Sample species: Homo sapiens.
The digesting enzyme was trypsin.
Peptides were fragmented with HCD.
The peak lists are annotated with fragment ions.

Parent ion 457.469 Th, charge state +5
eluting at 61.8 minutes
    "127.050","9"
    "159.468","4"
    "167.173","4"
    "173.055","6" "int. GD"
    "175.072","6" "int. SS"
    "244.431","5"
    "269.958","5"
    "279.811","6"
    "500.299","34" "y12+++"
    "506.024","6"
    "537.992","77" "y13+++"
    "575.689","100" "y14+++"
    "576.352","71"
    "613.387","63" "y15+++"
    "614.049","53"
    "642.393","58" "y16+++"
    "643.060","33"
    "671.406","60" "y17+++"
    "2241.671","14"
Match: VGDSSLLIFVRVLRSHVMVR
Estimated confidence: 90%
Lower-ranked matches: nothing close
Modifications: none
Molecular formula: C102H175N31O26S
Protein: GAS2-like protein 1 (GAS2L1, Q99501)
Location: 237-256
Observed mass: 2282.309 Da
Residues the ladder does not order: V1-D3, F9-R20